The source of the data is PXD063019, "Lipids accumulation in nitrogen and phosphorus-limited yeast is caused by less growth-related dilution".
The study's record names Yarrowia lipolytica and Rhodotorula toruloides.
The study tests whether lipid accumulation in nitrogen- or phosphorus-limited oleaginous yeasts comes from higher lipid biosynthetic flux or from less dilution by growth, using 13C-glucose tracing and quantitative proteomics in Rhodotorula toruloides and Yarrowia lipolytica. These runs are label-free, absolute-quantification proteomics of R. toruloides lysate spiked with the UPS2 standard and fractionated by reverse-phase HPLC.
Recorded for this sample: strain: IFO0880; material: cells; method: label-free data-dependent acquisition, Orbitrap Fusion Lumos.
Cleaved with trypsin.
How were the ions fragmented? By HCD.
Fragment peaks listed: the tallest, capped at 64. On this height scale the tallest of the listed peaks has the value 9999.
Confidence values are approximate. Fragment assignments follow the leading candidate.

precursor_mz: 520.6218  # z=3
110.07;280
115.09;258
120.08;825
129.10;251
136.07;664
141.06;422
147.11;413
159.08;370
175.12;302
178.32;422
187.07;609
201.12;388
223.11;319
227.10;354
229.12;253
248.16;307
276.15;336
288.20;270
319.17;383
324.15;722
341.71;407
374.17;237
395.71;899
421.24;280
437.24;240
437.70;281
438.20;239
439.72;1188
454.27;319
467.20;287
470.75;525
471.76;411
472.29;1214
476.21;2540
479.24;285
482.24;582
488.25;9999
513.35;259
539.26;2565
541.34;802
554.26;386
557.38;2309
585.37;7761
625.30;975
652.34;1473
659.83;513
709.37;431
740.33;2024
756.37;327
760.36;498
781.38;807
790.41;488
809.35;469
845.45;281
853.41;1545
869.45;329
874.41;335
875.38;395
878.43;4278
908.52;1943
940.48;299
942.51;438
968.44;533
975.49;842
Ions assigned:
* 136.07 = imm(Y)
* 175.12 = y1
* 227.10 = PE internal
* 319.17 = y3
* 324.15 = PPE internal
* 341.71 = b6^2
* 437.24 = IPPE internal
* 439.72 = y8^2
* 454.27 = b4-18
* 472.29 = b4
* 479.24 = y9-18^2
* 482.24 = y4
* 488.25 = y9^2
* 539.26 = y5
* 557.38 = a5
* 585.37 = b5
* 652.34 = y6
* 781.38 = y7
* 878.43 = y8
* 908.52 = b8
* 975.49 = y9
Suggested sequence: RTLTIPPELGYGSR, 0.99
Formula: C69H114N20O21; Calculated monoisotopic mass: 1558.8467 Da; Share of listed intensity explained: 63%